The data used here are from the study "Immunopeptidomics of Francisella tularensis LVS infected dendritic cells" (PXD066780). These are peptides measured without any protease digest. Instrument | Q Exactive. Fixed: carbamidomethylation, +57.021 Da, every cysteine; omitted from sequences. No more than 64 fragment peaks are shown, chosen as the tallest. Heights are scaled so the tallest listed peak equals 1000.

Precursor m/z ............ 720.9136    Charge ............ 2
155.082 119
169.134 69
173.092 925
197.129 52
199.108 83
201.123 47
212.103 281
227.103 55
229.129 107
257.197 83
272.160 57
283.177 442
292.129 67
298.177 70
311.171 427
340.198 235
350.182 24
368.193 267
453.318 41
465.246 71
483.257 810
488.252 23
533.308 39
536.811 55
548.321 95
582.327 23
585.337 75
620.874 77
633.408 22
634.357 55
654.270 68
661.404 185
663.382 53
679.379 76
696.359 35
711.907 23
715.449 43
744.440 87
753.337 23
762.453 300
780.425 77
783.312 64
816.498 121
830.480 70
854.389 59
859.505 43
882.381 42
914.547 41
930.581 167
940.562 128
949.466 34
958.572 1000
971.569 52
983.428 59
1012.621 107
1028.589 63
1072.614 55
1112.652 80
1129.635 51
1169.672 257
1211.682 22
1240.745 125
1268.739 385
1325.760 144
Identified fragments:
155.08 → y2-H2O
169.13 → int PV-CO
173.09 → y2
197.13 → int PV
199.11 → int TP
212.10 → int PGG
257.20 → b2
272.16 → y3
292.13 → int AGY
298.18 → int TPV
311.17 → y4-H2O
368.19 → int PGGVG
483.26 → y6
548.32 → b5
582.33 → y7
585.34 → b12^2
633.41 → a6
661.40 → b6
663.38 → b14^2
679.38 → y8
711.91 → p-H2O^2
744.44 → b7-H2O
762.45 → b7
780.43 → y9
859.51 → b8
930.58 → a9
940.56 → b9-H2O
958.57 → b9
1112.65 → b11
1169.67 → b12
1240.75 → a13
1268.74 → b13
1325.76 → b14
Top candidate: KKAGYITPVPGGVGP
Estimated probability: 99%
Other candidates: none
Chemical formula: C67H109N17O18
Mass error: -0.7 ppm
Share of listed intensity explained: 74%
From protein: Bifunctional methylenetetrahydrofolate dehydrogenase/cyclohydrolase, mitochondrial (Mthfd2, P18155)
Protein's organism: Mus musculus
Stretches of unproven order: A3-Y5, P10-G11